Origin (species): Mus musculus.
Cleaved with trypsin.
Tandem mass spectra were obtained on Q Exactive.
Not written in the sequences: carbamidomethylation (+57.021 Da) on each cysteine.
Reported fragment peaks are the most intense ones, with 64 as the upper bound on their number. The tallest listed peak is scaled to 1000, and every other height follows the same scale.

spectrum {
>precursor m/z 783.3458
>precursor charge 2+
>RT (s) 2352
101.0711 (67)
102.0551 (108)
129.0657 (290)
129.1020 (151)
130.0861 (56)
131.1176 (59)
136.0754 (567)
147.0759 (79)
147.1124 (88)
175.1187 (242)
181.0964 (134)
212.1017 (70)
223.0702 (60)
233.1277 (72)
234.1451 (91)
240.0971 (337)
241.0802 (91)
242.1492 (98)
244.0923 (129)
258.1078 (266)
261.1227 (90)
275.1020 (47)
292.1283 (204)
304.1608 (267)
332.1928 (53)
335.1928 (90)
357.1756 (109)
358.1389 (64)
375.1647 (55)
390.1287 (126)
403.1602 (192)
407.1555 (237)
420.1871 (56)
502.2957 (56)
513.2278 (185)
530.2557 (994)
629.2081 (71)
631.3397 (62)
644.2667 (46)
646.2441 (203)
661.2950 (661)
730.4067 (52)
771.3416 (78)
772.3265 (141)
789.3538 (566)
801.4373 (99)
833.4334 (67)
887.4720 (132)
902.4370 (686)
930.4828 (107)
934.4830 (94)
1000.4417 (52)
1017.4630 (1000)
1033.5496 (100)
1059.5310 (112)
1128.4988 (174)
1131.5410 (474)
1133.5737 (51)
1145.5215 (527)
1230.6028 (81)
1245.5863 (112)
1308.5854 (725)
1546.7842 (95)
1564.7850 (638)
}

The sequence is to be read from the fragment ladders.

The precursor has m/z 783.3458 and charge 2+, which gives a neutral mass of 1564.677 Da.

y-ion ladder, read starting at the C-terminus, from H2O plus a proton (19.018):
y1 175.1187: +156.1009 = R
y2 304.1608: +129.0421 = E
y4 530.2557: +226.0949 = a gap, perhaps E + P
y5 661.2950: +131.0393 = M
y6 789.3538: +128.0588 = Q
y7 902.4370: +113.0832 = L/I
y8 1017.4630: +115.0260 = D
y9 1145.5215: +128.0585 = Q
y10 1308.5854: +163.0639 = Y
Remaining mass between the last y ion and MH+: 257.10 = a gap, perhaps A + W, or C(+57.02) + P, or E + Q

These steps get as far as <gap 257.10>YQDLQM<gap 226.0949>ER, leaving the gaps open. I and L are not distinguished.

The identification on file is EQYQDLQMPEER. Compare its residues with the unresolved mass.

Gap 257.10 -> EQ (257.101)
Gap 226.0949 -> PE (226.095)
The peptide's calculated mass is 1564.683 Da.

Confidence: confident, 99%
Explained peaks:
ion	m/z
y8	1017.4630
y4	530.2557
y10	1308.5854
y7	902.4370
y5	661.2950
immonium Y	136.0754
y6	789.3538
y9	1145.5215
b2-H2O	240.0971
y2	304.1608
b2	258.1078
y1	175.1187
int(YQD)	407.1555
int(QY)	292.1283
b5-H2O	646.2441
b3-H2O	403.1602
y4-NH3	513.2278
y9-NH3	1128.4988
y6-NH3	772.3265
int(QD)	244.0923
int(QDL)	357.1756
a1	102.0551
int(LQ)	242.1492
b2-NH3	241.0802
y6-H2O	771.3416
immonium Q	101.0711
int(QYQ)	420.1871
y8-NH3	1000.4417
y5-NH3	644.2667
Likely co-fragmented peptide: RIGIFGQDEDVTSK (2+), giving y1 147.1124, y2 234.1451, y3 335.1928, b8 887.4720, b10 1131.5410, b11 1230.6028